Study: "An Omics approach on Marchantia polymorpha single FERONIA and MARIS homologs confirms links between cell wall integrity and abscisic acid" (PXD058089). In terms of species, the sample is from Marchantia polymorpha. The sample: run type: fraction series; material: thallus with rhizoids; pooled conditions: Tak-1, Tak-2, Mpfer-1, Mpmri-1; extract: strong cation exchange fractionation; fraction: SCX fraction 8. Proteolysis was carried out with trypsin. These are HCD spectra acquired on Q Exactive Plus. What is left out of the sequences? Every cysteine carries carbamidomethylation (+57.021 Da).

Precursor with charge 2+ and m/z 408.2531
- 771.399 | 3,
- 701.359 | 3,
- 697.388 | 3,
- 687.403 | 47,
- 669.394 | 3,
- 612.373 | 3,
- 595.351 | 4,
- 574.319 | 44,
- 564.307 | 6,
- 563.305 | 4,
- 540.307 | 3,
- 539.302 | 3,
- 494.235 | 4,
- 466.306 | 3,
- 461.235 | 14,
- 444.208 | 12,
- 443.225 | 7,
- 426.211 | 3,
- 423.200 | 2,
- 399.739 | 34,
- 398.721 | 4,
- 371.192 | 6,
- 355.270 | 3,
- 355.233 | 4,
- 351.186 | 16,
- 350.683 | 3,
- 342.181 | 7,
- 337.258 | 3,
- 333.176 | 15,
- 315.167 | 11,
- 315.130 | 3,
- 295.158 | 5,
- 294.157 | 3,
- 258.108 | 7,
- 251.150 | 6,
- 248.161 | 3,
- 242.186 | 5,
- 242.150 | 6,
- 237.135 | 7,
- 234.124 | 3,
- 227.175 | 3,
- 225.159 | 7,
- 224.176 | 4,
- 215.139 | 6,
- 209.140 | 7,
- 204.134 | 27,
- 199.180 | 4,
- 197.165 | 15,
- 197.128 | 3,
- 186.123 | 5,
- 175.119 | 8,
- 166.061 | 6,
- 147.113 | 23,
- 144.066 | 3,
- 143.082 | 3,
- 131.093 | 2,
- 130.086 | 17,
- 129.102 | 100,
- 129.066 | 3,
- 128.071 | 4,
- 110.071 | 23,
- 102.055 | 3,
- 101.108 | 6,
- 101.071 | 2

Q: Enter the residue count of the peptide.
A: Its length is 7 residues.

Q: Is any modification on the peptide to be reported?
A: The answer is no.

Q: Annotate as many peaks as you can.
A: 147.113 = y1 +K | 204.134 = y2 +G | 333.176 = y3 +E | 461.235 = y4 +Q | 574.319 = y5 +I | 687.403 = y6 +L | 242.186 = b2 +KL | 355.270 = b3 +I | 612.373 = b5 +QE | 669.394 = b6 +G | 129.102 = y1-H2O | 130.086 = y1-NH3 | 186.123 = y2-H2O | 315.167 = y3-H2O | 443.225 = y4-H2O | 444.208 = y4-NH3 | 224.176 = b2-H2O | 225.159 = b2-NH3 | 337.258 = b3-H2O | 466.306 = b4-NH3 | 595.351 = b5-NH3 | 101.108 = a1 | 399.739 = precursor-NH3^2 | 199.180 = internal-LI-CO | 227.175 = internal-LI | 242.150 = internal-IQ | 258.108 = internal-QE | 315.130 = internal-QEG | 355.233 = internal-LIQ | 371.192 = internal-IQE | 101.071 = Q immonium | 102.055 = E immonium

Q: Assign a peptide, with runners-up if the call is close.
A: {"KLIQEGK": "99%"}

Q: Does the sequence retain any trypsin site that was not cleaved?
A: The count is 1, after K1.

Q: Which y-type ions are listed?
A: y1, y2, y3, y4, y5 and y6.

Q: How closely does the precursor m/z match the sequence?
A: Calculated m/z 408.2529 implies an error of +0.5 ppm.

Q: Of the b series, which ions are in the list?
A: b2, b3, b5 and b6.